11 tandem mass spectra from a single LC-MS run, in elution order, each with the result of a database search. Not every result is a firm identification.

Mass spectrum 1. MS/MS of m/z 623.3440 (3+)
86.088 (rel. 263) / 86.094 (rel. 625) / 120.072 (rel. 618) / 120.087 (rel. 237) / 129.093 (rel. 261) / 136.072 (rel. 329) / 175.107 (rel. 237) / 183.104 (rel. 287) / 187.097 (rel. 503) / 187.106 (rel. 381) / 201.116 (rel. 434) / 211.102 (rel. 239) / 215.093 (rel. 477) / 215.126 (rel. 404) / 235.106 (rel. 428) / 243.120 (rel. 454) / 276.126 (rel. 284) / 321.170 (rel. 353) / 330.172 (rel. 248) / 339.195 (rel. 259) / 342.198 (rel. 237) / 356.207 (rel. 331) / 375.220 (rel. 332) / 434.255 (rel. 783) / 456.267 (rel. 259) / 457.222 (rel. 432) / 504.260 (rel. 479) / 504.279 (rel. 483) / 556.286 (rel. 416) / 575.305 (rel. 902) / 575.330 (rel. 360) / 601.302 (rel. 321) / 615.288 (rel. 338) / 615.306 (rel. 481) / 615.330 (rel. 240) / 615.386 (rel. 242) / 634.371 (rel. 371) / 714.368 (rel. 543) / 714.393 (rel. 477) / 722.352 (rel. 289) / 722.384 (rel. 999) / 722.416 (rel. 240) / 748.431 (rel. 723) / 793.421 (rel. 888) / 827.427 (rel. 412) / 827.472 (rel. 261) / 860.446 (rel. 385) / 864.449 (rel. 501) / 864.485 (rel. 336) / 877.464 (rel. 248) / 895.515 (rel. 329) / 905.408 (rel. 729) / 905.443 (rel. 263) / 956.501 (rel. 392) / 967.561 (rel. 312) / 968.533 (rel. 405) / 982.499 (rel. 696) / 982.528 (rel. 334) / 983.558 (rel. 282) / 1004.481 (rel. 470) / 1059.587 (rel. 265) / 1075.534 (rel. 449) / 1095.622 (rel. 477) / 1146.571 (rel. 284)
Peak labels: -
Peptide: unassigned

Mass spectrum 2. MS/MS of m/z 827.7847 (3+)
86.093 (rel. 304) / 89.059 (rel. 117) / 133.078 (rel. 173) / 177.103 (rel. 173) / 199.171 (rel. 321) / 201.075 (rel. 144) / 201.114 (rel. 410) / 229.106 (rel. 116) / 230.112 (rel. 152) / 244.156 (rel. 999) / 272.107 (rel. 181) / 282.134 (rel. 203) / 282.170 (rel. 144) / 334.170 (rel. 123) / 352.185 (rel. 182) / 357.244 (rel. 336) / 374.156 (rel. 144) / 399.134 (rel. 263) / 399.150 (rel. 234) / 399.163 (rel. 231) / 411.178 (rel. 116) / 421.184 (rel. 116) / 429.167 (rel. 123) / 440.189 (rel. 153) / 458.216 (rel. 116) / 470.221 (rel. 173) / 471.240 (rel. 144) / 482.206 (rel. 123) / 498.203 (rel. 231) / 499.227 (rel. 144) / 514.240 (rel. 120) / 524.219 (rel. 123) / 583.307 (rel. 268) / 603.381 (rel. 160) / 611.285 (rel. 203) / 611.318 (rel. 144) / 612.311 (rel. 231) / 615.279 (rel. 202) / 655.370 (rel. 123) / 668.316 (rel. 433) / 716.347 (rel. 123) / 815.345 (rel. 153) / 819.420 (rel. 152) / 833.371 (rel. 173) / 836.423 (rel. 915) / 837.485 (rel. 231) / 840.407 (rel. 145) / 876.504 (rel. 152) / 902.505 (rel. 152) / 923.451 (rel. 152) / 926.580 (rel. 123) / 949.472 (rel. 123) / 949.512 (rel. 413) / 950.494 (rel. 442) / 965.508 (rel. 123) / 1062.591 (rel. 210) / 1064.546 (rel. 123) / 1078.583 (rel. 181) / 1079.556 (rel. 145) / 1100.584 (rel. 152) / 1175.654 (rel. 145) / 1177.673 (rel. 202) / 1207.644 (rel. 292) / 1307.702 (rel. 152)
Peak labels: 357.244 is y3; 603.381 is y5; 876.504 is y8; 1078.583 is y10; 1207.644 is y11; 1079.556 is y21^2+; 837.485 is b8; 1062.591 is b11; 1175.654 is b12; 86.093 is imm. L/I
Peptide: LLPGN[+0.9840]EVIGPAIVESDATTFVIPK
Assignment confidence: unlikely, 25%
Runners-up: -

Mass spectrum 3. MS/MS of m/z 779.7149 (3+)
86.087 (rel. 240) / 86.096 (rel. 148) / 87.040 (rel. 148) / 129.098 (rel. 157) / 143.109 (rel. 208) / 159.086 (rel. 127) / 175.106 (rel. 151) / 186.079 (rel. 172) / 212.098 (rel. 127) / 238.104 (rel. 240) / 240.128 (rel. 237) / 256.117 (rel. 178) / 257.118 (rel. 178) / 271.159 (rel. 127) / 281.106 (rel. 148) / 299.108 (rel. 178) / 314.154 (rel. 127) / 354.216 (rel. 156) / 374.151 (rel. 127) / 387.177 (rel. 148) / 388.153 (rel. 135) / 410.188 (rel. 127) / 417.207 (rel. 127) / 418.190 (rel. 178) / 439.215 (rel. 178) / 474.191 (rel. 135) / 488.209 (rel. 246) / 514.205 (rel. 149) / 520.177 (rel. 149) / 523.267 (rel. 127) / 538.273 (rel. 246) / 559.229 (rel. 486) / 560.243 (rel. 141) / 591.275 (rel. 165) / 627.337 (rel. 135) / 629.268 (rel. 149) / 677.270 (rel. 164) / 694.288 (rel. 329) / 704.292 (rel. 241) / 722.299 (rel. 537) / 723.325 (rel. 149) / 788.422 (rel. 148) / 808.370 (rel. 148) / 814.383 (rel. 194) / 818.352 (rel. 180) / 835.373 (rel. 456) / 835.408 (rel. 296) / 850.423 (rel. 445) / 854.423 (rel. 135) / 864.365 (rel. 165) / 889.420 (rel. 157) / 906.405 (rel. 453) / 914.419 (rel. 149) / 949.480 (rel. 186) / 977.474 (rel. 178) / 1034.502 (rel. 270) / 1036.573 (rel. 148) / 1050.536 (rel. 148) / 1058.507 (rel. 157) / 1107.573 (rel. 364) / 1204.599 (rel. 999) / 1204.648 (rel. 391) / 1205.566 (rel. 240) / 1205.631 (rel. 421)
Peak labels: 850.423 is y8; 949.480 is y9; 1050.536 is y10; 1107.573 is y11; 1204.599 is y12; 559.229 is b5; 722.299 is b6; 835.373 is b7; 906.405 is b8; 977.474 is b9; 417.207 is y8-NH3^2+; 704.292 is b6-H2O; 86.096 is imm. L/I
Peptide: [+57.0215]-LSEDGYLAAGVPGTVAGMEAMLK
Assignment confidence: possible, 40%
Runners-up: -

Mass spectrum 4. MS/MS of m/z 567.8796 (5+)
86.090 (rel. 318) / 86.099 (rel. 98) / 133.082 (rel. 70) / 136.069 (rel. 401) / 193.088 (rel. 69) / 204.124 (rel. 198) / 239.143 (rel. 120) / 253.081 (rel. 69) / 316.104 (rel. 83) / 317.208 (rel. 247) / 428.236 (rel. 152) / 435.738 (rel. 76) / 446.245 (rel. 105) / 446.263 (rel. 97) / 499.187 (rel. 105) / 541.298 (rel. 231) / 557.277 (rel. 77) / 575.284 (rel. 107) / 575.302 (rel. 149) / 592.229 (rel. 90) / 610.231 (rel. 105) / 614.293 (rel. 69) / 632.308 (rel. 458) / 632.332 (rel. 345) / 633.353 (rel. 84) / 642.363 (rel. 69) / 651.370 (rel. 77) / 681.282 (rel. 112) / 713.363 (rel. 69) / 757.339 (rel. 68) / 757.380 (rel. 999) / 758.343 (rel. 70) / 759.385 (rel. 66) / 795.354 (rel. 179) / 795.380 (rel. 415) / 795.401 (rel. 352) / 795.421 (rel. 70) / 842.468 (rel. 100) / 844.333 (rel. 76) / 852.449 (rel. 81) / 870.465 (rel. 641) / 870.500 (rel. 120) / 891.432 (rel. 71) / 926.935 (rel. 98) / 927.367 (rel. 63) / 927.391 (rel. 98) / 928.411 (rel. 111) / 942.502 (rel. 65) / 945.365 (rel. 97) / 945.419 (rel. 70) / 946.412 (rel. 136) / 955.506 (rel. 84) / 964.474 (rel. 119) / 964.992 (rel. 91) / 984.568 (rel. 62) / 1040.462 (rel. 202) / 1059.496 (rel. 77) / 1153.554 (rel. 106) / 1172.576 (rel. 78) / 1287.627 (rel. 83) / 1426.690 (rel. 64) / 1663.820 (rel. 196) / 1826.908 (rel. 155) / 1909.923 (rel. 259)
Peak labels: 446.263 is y3; 575.302 is y4; 632.332 is y5; 795.380 is y6; 1172.576 is y9; 1287.627 is y10; 891.432 is y14^2+; 926.935 is y15^2+; 642.363 is b6; 757.380 is b7; 870.465 is b8; 435.738 is b8^2+; 1663.820 is b15; 1826.908 is b16; 964.474 is b17^2+; 852.449 is b8-H2O; 633.353 is b12-NH3^2+; 1909.923 is b17-H2O; 842.468 is a8; 86.099 is imm. L/I
Peptide: VRLGDTDLIAEVEHDYTIYGEE[+57.0215]LK
Assignment confidence: possible, 40%
Runners-up: VRLGDTDLIAEVEHDYTIYGEELK[+57.0215] - unlikely, 30%; VRLGDTDLIAEVEHDYTIYGE[+57.0215]ELK - unlikely, 5%
Localization is not certain.

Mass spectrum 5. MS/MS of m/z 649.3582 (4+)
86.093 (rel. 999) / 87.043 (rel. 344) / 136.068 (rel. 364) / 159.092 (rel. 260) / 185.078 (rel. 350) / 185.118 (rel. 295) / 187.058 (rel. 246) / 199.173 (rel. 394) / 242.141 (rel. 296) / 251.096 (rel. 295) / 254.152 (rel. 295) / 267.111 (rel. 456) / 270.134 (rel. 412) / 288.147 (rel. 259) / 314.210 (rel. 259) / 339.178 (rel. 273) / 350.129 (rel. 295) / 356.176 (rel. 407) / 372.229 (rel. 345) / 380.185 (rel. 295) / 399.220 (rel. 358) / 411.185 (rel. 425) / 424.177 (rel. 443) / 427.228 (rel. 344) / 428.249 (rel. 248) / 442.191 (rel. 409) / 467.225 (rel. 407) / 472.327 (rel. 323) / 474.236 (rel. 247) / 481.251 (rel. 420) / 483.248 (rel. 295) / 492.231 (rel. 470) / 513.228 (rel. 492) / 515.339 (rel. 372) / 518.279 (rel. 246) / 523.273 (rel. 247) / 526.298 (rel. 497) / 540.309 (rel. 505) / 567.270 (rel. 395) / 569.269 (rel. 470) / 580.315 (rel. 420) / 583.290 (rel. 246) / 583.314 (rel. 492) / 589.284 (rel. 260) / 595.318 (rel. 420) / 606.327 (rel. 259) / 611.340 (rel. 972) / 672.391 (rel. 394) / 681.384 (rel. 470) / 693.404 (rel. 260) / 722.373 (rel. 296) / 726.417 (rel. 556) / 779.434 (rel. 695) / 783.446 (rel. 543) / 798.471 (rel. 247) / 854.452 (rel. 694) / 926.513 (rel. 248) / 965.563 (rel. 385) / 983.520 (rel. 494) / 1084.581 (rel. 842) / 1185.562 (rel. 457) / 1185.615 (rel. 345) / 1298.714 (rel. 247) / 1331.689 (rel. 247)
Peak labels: 583.314 is y4; 783.446 is y6; 983.520 is y8; 1084.581 is y9; 1185.615 is y10; 1298.714 is y11; 540.309 is b5; 611.340 is b6; 483.248 is y8-H2O^2+; 693.404 is b7-NH3; 779.434 is b8-H2O; 314.210 is int(SLL); 427.228 is int(ALQN)
Peptide: IALQNAVSVSSLLLTTEATVH[+57.0215]EIK
Assignment confidence: unlikely, 15%
Runners-up: IALQNAVSVSSLLLTTE[+57.0215]ATVHEIK - unlikely, 10%; IALQNAVSVSSLLLTTEATVHE[+57.0215]IK - unlikely, 5%; IALQNAVSVSSLLLTTEATVHEIK[+57.0215] - unlikely, 5%
Localization is not certain.

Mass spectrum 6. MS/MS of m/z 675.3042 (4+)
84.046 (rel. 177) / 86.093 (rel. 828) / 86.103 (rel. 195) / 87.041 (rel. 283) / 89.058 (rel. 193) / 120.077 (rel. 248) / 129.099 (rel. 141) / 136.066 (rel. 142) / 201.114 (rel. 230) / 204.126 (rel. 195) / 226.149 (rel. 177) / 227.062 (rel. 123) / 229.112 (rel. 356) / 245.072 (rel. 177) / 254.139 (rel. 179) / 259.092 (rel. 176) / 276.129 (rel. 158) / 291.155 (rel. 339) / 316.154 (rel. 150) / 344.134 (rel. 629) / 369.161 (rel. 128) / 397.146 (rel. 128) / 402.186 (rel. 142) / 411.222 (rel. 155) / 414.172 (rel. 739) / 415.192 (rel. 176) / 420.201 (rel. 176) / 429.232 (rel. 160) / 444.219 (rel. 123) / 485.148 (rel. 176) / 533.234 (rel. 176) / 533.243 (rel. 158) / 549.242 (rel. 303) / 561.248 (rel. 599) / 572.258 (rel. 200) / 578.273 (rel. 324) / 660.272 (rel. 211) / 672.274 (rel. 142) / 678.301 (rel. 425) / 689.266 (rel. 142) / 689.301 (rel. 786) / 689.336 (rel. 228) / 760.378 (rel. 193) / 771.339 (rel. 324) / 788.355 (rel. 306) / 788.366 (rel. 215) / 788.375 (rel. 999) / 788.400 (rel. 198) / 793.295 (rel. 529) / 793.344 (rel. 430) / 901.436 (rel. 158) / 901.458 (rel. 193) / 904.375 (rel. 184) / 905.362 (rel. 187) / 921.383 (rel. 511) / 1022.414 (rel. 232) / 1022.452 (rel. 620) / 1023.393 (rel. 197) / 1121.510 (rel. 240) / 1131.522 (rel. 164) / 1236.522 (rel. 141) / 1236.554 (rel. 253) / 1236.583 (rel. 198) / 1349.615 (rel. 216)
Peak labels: 420.201 is y4; 549.242 is y5; 678.301 is y6; 921.383 is y8; 1022.414 is y9; 561.248 is y10^2+; 1236.522 is y11; 1121.510 is b9; 1236.554 is b10; 1349.615 is b11; 660.272 is y6-H2O
Peptide: [+57.0215]-MGLC[+57.0215]FQVLDDIIDVTQDEEESGK
Assignment confidence: unlikely, 15%
Runners-up: MGLC[+57.0215]FQVLD[+57.0215]DIIDVTQDEEESGK - unlikely, 10%; MGLC[+57.0215]FQVLDD[+57.0215]IIDVTQDEEESGK - unlikely, 10%
Localization is not certain.

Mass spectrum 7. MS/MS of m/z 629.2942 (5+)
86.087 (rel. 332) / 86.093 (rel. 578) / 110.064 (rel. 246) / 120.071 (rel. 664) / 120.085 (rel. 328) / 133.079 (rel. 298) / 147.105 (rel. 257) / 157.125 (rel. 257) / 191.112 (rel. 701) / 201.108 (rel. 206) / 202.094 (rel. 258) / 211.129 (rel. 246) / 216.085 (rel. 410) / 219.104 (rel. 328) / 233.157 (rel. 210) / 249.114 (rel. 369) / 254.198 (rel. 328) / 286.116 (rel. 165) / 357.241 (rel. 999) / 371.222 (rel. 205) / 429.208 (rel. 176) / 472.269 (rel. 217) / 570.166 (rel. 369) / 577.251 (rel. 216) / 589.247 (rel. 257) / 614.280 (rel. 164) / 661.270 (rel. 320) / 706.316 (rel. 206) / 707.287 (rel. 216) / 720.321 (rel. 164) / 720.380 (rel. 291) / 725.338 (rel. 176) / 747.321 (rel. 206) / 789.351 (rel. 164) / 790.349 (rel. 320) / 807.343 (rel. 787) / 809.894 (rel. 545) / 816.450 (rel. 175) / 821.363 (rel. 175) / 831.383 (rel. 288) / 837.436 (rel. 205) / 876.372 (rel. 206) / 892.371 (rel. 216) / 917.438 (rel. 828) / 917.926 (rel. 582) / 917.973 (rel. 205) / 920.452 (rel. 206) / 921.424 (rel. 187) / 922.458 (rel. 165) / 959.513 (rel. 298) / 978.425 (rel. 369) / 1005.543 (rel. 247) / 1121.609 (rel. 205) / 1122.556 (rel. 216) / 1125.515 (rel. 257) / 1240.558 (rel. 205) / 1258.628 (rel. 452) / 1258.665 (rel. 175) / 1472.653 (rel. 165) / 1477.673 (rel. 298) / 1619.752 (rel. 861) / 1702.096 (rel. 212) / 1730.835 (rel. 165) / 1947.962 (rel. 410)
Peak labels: 472.269 is y4; 1258.628 is y10; 809.894 is y13^2+; 917.438 is y15^2+; 577.251 is b5; 706.316 is b6; 807.343 is b7; 920.452 is b8; 789.351 is b7-H2O
Peptide: AFDDKETIEFISQSSWHYFTTHN[+0.9840]PLK
Assignment confidence: possible, 60%
Runners-up: -

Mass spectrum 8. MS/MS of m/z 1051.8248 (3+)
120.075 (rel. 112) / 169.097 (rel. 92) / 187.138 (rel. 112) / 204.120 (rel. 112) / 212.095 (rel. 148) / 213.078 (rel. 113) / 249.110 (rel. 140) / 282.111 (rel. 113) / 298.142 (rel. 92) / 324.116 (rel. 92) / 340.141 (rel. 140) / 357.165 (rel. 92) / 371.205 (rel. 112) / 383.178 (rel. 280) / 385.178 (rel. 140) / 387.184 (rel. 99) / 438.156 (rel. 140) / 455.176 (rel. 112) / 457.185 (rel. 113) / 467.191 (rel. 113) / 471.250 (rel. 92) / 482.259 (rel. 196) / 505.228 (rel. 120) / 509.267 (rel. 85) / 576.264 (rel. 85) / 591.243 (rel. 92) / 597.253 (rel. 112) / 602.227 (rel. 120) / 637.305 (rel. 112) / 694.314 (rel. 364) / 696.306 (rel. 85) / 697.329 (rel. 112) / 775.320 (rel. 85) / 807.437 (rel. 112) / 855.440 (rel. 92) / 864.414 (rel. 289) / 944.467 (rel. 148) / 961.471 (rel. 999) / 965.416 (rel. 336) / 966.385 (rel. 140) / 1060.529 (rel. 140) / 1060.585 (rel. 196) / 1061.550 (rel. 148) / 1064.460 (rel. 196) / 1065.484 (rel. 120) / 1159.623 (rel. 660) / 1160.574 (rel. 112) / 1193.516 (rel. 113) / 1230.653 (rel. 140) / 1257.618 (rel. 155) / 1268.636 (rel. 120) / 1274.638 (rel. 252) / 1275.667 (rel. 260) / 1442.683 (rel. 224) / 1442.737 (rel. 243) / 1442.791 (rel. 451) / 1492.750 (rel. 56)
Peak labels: 637.305 is y5; 694.314 is y6; 864.414 is y8; 961.471 is y9; 1060.529 is y10; 1159.623 is y11; 1274.638 is y12; 1442.737 is y14; 1268.636 is y24^2+; 965.416 is b8; 1064.460 is b9; 1193.516 is b10; 1257.618 is y12-NH3; 324.116 is b3-NH3; 438.156 is b4-NH3; 169.097 is int(PA); 482.259 is int(PAN[+0.9840]VV)
Peptide: NPENYFAEVEQAAFTPAN[+0.9840]VVPGIGYSPDR
Assignment confidence: probable, 90%
Runners-up: -
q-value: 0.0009

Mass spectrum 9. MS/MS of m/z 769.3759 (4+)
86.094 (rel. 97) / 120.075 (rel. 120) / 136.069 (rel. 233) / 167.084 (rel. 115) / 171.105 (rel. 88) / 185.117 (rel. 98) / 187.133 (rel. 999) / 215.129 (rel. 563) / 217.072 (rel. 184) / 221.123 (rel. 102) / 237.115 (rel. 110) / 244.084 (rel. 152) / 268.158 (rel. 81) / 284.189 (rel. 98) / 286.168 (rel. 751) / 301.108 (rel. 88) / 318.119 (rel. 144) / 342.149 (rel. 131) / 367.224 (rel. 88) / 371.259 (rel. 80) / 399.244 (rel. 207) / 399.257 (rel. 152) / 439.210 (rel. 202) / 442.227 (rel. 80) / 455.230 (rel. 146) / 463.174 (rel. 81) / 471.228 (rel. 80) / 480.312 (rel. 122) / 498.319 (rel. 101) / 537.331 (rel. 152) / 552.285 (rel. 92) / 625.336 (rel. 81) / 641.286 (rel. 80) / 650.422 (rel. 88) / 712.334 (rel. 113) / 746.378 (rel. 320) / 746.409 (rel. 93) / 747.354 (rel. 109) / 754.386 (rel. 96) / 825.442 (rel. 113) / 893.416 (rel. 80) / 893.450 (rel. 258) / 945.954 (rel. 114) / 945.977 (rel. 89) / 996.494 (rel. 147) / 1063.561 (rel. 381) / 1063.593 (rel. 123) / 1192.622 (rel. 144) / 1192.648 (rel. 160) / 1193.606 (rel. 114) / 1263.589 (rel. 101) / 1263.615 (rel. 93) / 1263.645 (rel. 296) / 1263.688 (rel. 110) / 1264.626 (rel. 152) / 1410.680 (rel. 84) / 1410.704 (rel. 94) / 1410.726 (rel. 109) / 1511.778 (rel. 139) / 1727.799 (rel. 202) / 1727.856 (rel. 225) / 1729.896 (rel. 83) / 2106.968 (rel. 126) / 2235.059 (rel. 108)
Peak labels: 439.210 is y3; 746.378 is y5; 893.450 is y6; 1063.561 is y8; 1192.622 is y9; 1263.645 is y10; 1410.704 is y11; 1511.778 is y12; 1727.856 is y14; 945.954 is y15^2+; 2106.968 is y17; 2235.059 is y18; 399.257 is b4; 498.319 is b5; 480.312 is b5-H2O; 537.331 is b6-H2O; 650.422 is b7-H2O; 86.094 is imm. L/I
Peptide: TIALVGLGDQDTYSETFAEGIFH[+57.0215]IYEK
Assignment confidence: possible, 60%
Runners-up: TIALVGLGDQDTYSETFAEGIFHIYE[+57.0215]K - unlikely, 10%
Localization is not certain.

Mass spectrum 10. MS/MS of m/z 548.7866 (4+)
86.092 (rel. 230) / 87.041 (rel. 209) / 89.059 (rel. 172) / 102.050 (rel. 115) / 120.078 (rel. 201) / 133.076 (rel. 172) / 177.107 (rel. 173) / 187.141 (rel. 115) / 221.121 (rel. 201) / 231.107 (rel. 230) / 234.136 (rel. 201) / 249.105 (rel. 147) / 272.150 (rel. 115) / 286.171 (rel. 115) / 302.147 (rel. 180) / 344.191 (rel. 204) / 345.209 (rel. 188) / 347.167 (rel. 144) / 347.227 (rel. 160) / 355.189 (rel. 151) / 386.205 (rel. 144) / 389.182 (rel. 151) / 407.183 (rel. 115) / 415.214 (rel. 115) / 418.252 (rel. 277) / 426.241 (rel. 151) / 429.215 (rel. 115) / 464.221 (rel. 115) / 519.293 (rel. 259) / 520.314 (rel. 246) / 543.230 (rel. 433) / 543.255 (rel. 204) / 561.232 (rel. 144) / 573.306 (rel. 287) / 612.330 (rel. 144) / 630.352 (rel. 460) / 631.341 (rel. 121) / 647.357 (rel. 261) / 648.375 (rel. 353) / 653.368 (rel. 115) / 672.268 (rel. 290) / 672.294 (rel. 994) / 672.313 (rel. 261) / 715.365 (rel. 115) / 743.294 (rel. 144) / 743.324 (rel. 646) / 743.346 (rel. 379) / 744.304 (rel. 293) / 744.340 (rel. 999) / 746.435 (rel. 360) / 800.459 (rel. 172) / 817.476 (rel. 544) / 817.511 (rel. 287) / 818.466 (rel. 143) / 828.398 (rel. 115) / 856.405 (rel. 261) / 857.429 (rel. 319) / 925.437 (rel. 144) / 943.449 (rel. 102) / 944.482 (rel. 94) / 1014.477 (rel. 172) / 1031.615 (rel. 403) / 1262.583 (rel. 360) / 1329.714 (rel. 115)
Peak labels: 347.227 is y3; 647.357 is y6; 746.435 is y7; 817.476 is y8; 1031.615 is y10; 543.255 is b4; 672.294 is b5; 743.324 is b6; 856.405 is b7; 943.449 is b8; 1014.477 is b9; 1262.583 is b11; 630.352 is y6-NH3; 800.459 is y8-NH3; 925.437 is b8-H2O; 715.365 is b13-NH3^2+; 386.205 is a3; 120.078 is imm. F
Peptide: [+57.0215]-REAEEAISAFTLAVQTALSK
Assignment confidence: possible, 50%
Runners-up: RE[+57.0215]AEEAISAFTLAVQTALSK - unlikely, 10%; REAE[+57.0215]EAISAFTLAVQTALSK - unlikely, 10%
Localization is not certain.

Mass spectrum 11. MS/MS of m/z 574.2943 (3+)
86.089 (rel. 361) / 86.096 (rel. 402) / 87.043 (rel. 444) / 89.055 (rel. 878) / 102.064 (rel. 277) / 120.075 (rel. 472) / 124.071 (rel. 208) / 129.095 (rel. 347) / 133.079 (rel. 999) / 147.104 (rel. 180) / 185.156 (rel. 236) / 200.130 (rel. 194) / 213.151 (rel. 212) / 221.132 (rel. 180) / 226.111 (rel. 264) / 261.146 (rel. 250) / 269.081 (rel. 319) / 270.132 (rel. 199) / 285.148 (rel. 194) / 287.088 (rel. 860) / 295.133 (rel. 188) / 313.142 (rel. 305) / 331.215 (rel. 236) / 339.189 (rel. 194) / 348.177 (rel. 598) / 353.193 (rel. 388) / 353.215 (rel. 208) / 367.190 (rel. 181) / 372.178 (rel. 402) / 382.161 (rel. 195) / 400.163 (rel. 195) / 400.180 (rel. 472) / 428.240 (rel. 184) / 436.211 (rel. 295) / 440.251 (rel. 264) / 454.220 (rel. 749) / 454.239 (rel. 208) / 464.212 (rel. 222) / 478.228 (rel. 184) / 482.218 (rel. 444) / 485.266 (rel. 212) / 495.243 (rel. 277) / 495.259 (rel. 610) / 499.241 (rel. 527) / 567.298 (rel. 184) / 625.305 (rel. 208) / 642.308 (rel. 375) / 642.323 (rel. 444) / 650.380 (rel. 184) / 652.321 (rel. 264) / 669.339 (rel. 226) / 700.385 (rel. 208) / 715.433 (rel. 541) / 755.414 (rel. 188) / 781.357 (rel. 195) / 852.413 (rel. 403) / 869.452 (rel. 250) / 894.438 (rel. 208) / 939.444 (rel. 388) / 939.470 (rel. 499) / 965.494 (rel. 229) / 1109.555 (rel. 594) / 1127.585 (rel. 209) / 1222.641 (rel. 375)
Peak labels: 495.259 is y4; 642.323 is y5; 755.414 is y6; 852.413 is y7; 939.470 is y8; 1109.555 is y10; 1222.641 is y11; 400.180 is b4; 478.228 is y4-NH3; 625.305 is y5-NH3; 482.218 is b5-NH3; 652.321 is b7-NH3; 86.096 is imm. L/I
Peptide: DGNLVIGLSN[-17.0265]IFFSNK
Assignment confidence: likely, 70%
Runners-up: -

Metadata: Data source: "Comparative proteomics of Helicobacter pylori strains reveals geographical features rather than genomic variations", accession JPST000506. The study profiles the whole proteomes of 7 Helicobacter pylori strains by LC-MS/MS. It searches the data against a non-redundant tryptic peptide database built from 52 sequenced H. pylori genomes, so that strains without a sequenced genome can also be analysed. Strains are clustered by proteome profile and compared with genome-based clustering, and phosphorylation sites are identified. Recorded for this sample: organism: Helicobacter pylori. The digestion used trypsin.